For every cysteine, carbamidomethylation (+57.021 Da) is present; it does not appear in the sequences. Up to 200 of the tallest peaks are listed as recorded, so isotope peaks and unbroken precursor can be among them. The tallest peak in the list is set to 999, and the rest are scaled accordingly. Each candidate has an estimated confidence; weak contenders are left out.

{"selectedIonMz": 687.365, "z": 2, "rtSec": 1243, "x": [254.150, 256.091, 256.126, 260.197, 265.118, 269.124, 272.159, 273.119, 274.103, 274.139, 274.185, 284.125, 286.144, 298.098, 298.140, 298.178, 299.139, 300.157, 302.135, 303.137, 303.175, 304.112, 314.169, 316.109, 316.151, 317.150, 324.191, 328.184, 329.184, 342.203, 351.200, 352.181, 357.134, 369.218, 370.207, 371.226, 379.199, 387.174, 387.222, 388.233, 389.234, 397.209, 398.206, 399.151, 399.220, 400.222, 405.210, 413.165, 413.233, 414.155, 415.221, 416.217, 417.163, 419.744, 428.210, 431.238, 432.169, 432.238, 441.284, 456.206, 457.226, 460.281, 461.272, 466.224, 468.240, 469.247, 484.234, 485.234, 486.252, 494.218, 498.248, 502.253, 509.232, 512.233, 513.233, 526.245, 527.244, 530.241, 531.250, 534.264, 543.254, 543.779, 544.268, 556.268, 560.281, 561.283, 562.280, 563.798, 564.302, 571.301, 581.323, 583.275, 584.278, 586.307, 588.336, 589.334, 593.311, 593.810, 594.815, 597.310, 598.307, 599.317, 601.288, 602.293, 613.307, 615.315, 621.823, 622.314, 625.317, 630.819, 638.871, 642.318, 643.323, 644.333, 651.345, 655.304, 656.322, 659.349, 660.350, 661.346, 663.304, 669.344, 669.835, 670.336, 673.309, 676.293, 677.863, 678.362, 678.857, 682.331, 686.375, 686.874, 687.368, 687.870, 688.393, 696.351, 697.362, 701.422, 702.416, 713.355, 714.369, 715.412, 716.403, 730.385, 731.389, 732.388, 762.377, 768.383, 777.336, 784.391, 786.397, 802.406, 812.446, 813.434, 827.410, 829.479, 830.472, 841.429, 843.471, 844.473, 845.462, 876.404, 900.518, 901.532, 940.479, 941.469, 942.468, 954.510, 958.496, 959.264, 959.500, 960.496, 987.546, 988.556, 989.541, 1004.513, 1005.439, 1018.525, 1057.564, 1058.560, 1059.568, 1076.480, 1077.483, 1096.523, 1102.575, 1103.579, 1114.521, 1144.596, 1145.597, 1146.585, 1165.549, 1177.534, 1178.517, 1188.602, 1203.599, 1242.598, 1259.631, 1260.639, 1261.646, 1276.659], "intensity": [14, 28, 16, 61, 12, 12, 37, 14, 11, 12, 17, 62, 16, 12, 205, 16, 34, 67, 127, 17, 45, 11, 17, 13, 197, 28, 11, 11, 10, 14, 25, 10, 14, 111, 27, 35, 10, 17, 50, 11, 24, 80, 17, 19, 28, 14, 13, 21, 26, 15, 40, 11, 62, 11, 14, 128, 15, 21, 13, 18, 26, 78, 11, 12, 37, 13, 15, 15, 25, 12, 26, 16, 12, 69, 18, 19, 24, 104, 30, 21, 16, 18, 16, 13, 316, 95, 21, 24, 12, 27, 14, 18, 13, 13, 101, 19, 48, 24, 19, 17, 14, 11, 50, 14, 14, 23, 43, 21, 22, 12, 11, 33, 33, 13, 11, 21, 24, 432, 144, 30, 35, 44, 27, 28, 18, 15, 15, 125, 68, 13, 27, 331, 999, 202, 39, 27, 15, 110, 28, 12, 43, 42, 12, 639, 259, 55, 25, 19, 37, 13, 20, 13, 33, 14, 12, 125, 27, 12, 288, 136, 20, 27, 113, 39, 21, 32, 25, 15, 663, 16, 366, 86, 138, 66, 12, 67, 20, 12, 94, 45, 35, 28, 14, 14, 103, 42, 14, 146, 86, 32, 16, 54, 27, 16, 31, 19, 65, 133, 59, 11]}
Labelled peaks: [(260.197, "y2 +LK"), (389.234, "y3 +E"), (460.281, "y4 +A"), (588.336, "y5 +Q"), (701.422, "y6 +I"), (829.479, "y7 +Q"), (900.518, "y8 +A"), (987.546, "y9 +S"), (1102.575, "y10 +D"), (1203.599, "y11 +T"), (1260.639, "y12 +G"), (630.819, "y12^2"), (272.159, "b3 +LGT"), (673.309, "b7"), (786.397, "b8 +I"), (1114.521, "b11 +QAE"), (371.226, "y3-H2O"), (571.301, "y5-NH3"), (342.203, "y6-H2O^2"), (812.446, "y7-NH3"), (593.311, "y11-H2O^2"), (621.823, "y12-H2O^2"), (622.314, "y12-NH3^2"), (254.150, "b3-H2O"), (456.206, "b5-H2O"), (527.244, "b6-H2O"), (655.304, "b7-H2O"), (768.383, "b8-H2O"), (1096.523, "b11-H2O"), (678.362, "prec-H2O^2"), (687.368, "prec^2"), (256.091, "internal GTD-H2O"), (274.103, "internal GTD"), (304.112, "internal TDS"), (314.169, "internal AEL"), (370.207, "internal QIQ"), (400.222, "internal SAQI"), (589.334, "y5+i"), (593.810, "y11-H2O^2+i"), (687.870, "prec^2+i"), (988.556, "y9+i"), (1103.579, "y10+i"), (1261.646, "y12+i")]
Peptide candidates:
#1 LGTDSAQIQAELK (very high, 99%)
Calculated mass: 1372.7198 Da; Matched intensity: 27%; Protein's organism: Myxococcus xanthus; Measured neutral mass: 1372.715 Da; Order taken from the database: L12-K13
Another precursor seems to contribute: LDSVDLAVEQQR/2 at m/z 686.86, with y2 303.175, b3 316.151, b4 415.221, y3 431.238, y4 560.281, y5 659.349, b7 714.369, y6 730.385, b8 813.434, y7 843.471, y8 958.496, y9 1057.564, y10 1144.596

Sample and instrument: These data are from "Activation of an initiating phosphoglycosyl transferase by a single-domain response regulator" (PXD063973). The sample derives from Myxococcus xanthus DK 1622. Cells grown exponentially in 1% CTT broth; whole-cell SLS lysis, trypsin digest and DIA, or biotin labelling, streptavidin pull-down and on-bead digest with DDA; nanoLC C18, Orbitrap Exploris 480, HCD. Conditions of this sample: strain: DK1622 background; material: cells. Enzyme used for proteolysis: trypsin. MS/MS on Orbitrap Exploris 480, fragmentation by HCD.